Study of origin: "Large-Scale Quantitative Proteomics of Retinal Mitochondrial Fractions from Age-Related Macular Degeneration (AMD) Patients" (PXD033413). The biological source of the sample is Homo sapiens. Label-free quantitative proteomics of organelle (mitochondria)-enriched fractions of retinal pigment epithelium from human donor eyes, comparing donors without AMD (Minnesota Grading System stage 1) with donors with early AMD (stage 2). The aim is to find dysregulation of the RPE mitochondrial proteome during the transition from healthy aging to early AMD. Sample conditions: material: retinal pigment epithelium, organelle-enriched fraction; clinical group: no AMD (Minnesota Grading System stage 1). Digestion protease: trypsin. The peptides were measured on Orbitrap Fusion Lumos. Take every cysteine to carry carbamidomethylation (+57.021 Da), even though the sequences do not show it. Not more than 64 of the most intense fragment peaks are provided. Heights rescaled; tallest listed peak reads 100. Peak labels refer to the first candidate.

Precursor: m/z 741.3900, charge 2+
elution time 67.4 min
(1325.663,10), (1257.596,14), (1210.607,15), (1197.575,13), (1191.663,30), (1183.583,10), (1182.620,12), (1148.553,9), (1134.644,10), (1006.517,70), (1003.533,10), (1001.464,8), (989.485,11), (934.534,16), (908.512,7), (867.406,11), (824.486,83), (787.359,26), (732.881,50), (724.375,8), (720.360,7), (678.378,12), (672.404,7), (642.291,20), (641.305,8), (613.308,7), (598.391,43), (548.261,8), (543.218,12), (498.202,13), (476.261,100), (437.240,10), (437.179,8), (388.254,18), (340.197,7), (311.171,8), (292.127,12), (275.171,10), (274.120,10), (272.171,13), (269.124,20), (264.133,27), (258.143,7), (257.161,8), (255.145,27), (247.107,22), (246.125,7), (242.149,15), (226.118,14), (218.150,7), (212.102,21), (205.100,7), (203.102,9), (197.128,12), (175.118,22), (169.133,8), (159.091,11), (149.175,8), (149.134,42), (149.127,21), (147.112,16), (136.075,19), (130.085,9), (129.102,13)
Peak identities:
y1	175.118
y2	272.171
y4	476.261
y8	1003.533
y11	1325.663
b8	1006.517
b10	1210.607
y2-NH3	255.145
b7-H2O++	437.240
b8-NH3	989.485
a10	1182.620
prec-NH3++	732.881
imm W	159.091
Likeliest peptide: RGQHWLLDGFPR
Confidence: 0.90
Lower-ranked matches: none
Modified residues: none
Elemental formula: C68H100N22O16
Calculated monoisotopic mass: 1480.7688 Da
Precursor mass error: -2.2 ppm
Explained intensity: 32%
Bonds covered: 5 of 11
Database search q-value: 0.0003
Protein: Adenylate kinase 4, mitochondrial (AK4, P27144)
Species: Homo sapiens
Neutral mass: 1480.765 Da
Another precursor seems to contribute: QYGPNVPEPILQK, charge 2, m/z 741.90; its peaks: y1 147.112, y2 275.171, b2 292.127, y3 388.254, y5 598.391, y7 824.486, y10 1134.644, y11 1191.663